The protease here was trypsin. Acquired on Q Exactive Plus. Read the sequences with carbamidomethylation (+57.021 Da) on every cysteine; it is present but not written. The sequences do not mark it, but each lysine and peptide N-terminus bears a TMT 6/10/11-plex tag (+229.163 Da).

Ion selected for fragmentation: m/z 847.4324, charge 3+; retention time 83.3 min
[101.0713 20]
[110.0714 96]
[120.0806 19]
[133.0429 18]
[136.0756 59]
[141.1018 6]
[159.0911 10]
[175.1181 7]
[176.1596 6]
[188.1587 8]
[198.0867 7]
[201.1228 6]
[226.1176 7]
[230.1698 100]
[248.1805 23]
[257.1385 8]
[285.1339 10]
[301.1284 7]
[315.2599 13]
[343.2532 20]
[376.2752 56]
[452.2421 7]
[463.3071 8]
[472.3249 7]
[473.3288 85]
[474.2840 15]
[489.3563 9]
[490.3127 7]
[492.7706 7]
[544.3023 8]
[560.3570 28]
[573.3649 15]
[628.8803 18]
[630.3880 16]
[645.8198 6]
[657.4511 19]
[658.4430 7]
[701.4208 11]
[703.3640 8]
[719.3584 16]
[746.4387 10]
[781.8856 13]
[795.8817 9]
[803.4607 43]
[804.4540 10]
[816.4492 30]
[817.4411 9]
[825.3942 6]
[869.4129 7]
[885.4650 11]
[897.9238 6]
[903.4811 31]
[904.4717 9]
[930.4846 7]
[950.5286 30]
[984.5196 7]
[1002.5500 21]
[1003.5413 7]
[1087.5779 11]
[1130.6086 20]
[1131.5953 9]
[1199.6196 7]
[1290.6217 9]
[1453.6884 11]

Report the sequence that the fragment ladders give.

The neutral mass is 2539.275 Da for the 3+ precursor at m/z 847.4324.

From a start of water plus a proton (19.018), the y ions read from the C-terminal end:
y1 376.2752: +357.2574 = K(+229.16)
y2 473.3288: +97.0536 = P
y3 560.3570: +87.0282 = S
y4 746.4387: +186.0817 = W
y5 803.4607: +57.0220 = G
y6 950.5286: +147.0679 = F
y7 1087.5779: +137.0493 = H
Delta (MH+ - last y): 1452.70 = a gap of unknown composition

In the b series, reading runs from the N-terminus and begins at a proton (1.007):
b1 343.2532: +342.2459 = L/I with the terminal +229.16
b3 573.3649: +230.1117 = a mass that would fit M + V
b4 630.3880: +57.0231 = G
b5 701.4208: +71.0328 = A
b6 816.4492: +115.0284 = D
b7 903.4811: +87.0319 = S
b8 1002.5500: +99.0689 = V
b9 1130.6086: +128.0586 = Q
b10 1290.6217: +160.0131 = C(+57.02)
b11 1453.6884: +163.0667 = Y

These steps get as far as L[230.1117 Da]GADSVQCYHFGWSPK, leaving the gaps open. Mass does not tell L from I, so L stands for either.

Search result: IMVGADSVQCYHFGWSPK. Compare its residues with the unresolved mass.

The gap of 230.1117 is MV, calculated 230.109.
The peptide's calculated mass is 2539.276 Da.

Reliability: 99%
Fragment ions: 376.2752: y1+, 473.3288: y2+, 560.3570: y3+, 746.4387: y4+, 803.4607: y5+, 950.5286: y6+, 1087.5779: y7+, 544.3023: y7++, 343.2532: b1+, 573.3649: b3+, 630.3880: b4+, 701.4208: b5+, 816.4492: b6+, 903.4811: b7+, 1002.5500: b8+, 1130.6086: b9+, 1290.6217: b10+, 1453.6884: b11+, 795.8817: b12++, 869.4129: b13++, 897.9238: b14++, 885.4650: b7-H2O+, 315.2599: a1+, 257.1385: HF-CO internal, 285.1339: HF internal, 301.1284: YH internal, 101.0713: imm(Q), 110.0714: imm(H), 120.0806: imm(F), 133.0429: imm(C(cam)), 136.0756: imm(Y), 159.0911: imm(W), 230.1698: cleaved tag